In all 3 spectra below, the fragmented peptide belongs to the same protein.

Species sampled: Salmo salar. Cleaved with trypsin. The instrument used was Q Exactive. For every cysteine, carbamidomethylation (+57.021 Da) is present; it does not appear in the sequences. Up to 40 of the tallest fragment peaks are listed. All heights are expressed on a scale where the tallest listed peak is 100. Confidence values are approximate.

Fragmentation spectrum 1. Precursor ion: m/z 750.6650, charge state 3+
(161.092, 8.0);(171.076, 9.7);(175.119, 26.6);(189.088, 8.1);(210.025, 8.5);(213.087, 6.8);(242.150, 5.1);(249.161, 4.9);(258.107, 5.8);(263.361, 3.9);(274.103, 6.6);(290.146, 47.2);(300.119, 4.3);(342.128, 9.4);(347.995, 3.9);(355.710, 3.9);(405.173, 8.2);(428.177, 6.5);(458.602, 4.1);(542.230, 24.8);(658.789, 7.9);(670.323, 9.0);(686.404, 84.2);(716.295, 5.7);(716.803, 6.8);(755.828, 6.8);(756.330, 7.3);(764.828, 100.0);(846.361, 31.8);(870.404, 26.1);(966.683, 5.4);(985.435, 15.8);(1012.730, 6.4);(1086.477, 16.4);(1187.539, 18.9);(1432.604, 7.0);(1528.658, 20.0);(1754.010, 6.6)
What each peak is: 161.092 [a2]; 171.076 [b2-H2O]; 175.119 [y1]; 189.088 [b2]; 213.087 [PD internal]; 242.150 [GAL internal]; 258.107 [EGA internal]; 274.103 [SEG internal]; 290.146 [y2]; 300.119 [b3-H2O]; 342.128 [PDE internal]; 405.173 [y3]; 428.177 [b5-H2O]; 542.230 [y4]; 658.789 [y11++]; 670.323 [y5]; 716.295 [y12++]; 716.803 [y12++ isotope]; 755.828 [y13-H2O++]; 756.330 [y13-H2O++ isotope]; 764.828 [y13++]; 846.361 [y14++]; 870.404 [y7]; 985.435 [y8]; 1086.477 [y9]; 1187.539 [y10]; 1528.658 [y13]
Candidates:
1. TSEGALYPDETTDAEKHDDR: firm, 99%

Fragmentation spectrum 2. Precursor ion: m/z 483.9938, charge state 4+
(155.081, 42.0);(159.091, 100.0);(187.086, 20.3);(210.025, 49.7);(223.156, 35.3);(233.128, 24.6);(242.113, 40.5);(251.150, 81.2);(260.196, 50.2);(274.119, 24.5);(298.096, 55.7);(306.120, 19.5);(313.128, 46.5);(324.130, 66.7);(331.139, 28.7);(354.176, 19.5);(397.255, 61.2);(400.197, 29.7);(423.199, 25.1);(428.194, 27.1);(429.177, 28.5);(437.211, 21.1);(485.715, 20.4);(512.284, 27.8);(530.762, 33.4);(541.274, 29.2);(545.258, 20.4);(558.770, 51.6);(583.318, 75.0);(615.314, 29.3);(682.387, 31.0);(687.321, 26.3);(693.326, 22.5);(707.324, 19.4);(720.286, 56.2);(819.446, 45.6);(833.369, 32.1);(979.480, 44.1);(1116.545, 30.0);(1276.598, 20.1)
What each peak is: 159.091 [imm(W)]; 233.128 [a2]; 242.113 [PGS internal]; 260.196 [y2]; 313.128 [GSW-H2O internal]; 324.130 [ADH internal]; 331.139 [GSW internal]; 397.255 [y3]; 423.199 [HVAD internal]; 428.194 [PGSW internal]; 437.211 [ADHI internal]; 512.284 [y4]; 541.274 [PGSWL internal]; 558.770 [y9++]; 583.318 [y5]; 615.314 [y10++]; 682.387 [y6]; 819.446 [y7]; 979.480 [y8]; 1116.545 [y9]
Candidates:
1. YPGSWLLHCHVADHIK: firm, 99%

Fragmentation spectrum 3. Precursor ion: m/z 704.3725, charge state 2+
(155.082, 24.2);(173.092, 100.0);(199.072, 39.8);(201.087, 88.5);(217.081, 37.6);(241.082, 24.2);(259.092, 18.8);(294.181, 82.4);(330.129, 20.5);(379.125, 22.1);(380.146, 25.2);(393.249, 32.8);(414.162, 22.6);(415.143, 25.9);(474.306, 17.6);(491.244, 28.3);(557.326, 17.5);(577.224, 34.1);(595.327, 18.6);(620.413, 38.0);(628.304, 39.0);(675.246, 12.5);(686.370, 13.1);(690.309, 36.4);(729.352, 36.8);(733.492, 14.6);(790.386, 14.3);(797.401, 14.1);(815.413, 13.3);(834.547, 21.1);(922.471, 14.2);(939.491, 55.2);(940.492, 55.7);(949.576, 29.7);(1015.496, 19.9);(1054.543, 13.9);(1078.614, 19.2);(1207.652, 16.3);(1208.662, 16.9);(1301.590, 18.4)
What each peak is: 173.092 [a2]; 199.072 [DT-H2O internal]; 201.087 [b2]; 217.081 [DT internal]; 241.082 [EE-H2O internal]; 259.092 [EE internal]; 294.181 [y2]; 330.129 [b3]; 393.249 [y3]; 474.306 [y4-H2O]; 595.327 [y10-H2O++]; 620.413 [y5]; 675.246 [b6]; 733.492 [y6]; 834.547 [y7]; 949.576 [y8]; 1015.496 [b9]; 1078.614 [y9]; 1207.652 [y10]; 1208.662 [y10 isotope]
Candidates:
1. AEEEDTIKVVFK: firm, 99%
Apparently also in the isolation window: QSSEYLVSCNPLTHTNEK (3+, m/z 703.00): 491.244 [y4]; 628.304 [y5]; 729.352 [y6]; 939.491 [y8]

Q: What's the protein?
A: ferroxidase (cp, A0A1S3KL83).

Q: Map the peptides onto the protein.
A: TSEGALYPDETTDAEKHDDR (132-151), AEEEDTIKVVFK (497-508), YPGSWLLHCHVADHIK (1088-1103).

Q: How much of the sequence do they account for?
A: 4% coverage, from 48 of 1122 residues.